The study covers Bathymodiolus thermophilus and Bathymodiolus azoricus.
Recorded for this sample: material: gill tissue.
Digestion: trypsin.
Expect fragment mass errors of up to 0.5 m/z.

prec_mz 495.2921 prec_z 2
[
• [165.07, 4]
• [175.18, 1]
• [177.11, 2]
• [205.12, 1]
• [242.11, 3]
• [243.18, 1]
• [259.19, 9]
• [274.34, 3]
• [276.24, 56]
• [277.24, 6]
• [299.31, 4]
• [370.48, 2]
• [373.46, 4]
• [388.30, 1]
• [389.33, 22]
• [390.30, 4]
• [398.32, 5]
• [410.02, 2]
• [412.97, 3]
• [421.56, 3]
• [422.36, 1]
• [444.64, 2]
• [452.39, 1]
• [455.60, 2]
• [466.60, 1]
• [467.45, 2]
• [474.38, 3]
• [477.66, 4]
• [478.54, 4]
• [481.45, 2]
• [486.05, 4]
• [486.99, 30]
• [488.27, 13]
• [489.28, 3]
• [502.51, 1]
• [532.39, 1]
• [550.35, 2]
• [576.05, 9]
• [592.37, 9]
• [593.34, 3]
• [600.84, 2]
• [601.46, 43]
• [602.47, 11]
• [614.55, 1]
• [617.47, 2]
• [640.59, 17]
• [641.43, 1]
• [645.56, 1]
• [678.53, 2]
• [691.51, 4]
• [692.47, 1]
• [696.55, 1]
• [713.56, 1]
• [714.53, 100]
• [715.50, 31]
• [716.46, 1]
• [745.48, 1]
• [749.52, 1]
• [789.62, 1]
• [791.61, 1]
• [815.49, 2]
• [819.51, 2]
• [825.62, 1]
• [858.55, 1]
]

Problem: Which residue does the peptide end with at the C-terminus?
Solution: Arginine (R)

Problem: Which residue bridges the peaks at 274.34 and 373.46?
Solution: The gap equals 99.12 and corresponds to valine (V), which has a residue mass of 99.07.

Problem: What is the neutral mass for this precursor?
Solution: Computed: 988.570 Da. Method: (m/z − 1.00728) × 2.

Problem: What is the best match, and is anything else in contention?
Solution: FQIIDVVR
Estimated confidence: 99%

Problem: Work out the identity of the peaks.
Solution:
274.34 → y2
373.46 → y3
488.27 → y4
601.46 → y5
714.53 → y6
276.24 → b2
389.33 → b3
617.47 → b5
259.19 → b2-NH3
474.38 → a4
390.30 → b3 iso1
489.28 → y4 iso1
602.47 → y5 iso1
715.50 → y6 iso1

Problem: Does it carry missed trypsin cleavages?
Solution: Missed sites: 0.

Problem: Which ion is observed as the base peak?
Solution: What appears at m/z 714.53 is y6, namely the last 6 residues (IIDVVR), charge 1+.

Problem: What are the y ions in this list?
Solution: y2, y3, y4, y5 and y6.

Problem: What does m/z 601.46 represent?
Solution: What appears at m/z 601.46 is y5, namely the last 5 residues (IDVVR), charge 1+.